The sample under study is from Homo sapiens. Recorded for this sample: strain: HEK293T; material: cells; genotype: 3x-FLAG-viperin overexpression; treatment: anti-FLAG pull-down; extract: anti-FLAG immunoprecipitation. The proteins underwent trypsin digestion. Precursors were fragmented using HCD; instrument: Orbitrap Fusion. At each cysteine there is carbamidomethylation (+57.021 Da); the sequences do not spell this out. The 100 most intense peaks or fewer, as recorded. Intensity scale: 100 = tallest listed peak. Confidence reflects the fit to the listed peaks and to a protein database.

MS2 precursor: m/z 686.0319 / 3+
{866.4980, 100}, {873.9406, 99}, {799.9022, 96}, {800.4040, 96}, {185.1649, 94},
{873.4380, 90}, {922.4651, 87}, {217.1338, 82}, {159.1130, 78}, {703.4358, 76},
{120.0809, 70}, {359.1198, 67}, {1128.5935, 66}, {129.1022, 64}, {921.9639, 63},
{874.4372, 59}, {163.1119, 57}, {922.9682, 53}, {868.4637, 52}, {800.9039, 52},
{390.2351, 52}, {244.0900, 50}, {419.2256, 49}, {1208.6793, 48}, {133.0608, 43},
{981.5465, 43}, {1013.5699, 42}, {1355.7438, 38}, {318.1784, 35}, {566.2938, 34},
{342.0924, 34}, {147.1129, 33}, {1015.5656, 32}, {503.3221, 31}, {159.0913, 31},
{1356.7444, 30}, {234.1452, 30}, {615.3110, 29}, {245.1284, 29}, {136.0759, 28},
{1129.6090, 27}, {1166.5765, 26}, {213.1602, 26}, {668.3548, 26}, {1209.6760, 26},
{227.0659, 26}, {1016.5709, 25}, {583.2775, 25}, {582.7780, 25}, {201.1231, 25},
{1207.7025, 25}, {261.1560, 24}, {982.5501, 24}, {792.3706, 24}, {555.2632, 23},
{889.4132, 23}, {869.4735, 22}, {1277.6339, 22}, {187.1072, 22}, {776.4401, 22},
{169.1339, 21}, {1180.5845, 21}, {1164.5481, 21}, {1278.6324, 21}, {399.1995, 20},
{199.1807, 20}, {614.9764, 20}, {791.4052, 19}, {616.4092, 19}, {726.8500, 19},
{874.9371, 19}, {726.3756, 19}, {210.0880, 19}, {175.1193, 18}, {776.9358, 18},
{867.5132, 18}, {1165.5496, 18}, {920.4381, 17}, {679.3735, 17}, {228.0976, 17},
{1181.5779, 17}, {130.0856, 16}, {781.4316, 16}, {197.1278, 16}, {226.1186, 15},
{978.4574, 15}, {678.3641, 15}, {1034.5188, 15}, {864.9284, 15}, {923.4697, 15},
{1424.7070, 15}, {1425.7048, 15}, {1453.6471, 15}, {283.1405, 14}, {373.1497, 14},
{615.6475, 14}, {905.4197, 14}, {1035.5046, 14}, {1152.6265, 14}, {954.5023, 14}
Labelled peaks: 175.1193 = y1 +R | 555.2632 = y4 +NEH | 668.3548 = y5 +I | 781.4316 = y6 +L | 868.4637 = y7 +S | 981.5465 = y8 +L | 1208.6793 = y11 +GGI | 1355.7438 = y12 +F | 678.3641 = y12 2+ | 776.4401 = y14 2+ +PV | 228.0976 = b3-H2O | 120.0809 = F immonium | 776.9358 = y14 2+ isotope | 869.4735 = y7 isotope | 982.5501 = y8 isotope | 1209.6760 = y11 isotope | 1356.7444 = y12 isotope
Peptide call: GTSASTPVFGGILSLINEHR
P(correct): 90%
PTMs: none
Monoisotopic mass: 2055.0749 Da
Mass error: -0.5 ppm
Share of listed intensity explained: 15%
Bonds covered: 9 of 19
Protein match: Tripeptidyl-peptidase 1 (TPP1, O14773)
Position in protein: 473-492
Protein's organism: Homo sapiens
Cleavage: one end was not made by the enzyme
Likely also present: VLPFFERPDFQLFTGNK/3 at m/z 685.69, with 147.1129 = y1 | 213.1602 = b2 | 261.1560 = y2 | 318.1784 = y3 | 419.2256 = y4 | 566.2938 = y5 | 679.3735 = y6 | 954.5023 = y8 | 1166.5765 = y10